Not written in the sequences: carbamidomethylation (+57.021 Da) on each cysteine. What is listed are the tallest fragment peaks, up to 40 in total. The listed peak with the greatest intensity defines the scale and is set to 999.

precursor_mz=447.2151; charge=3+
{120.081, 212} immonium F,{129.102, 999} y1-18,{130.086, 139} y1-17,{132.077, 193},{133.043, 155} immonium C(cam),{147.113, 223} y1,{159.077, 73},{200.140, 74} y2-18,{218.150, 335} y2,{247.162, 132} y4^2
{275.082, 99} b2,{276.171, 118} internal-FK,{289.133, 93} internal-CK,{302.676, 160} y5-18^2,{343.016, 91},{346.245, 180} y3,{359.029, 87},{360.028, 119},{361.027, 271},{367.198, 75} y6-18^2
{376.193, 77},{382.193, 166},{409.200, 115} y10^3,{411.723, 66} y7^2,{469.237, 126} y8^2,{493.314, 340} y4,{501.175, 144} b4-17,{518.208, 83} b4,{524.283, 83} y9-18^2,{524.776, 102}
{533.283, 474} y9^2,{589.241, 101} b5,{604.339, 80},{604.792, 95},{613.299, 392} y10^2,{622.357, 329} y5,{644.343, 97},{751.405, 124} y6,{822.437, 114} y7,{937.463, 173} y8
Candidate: NCKDAEEFKAK
How sure: 99%
Mods: only the fixed ones; Molecular formula: C56H90N16O20S; Calculated mass: 1338.6238 Da; Error: -0.2 ppm; Explained intensity: 80%; Bonds covered: 10 of 10; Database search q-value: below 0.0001; Neutral mass: 1338.623 Da

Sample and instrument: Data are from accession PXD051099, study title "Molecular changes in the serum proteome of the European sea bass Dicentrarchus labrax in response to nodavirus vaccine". Organism of origin: Dicentrarchus labrax. Conditions of this sample: material: blood serum. Digestion protease: trypsin. Instrument: Orbitrap Exploris 480.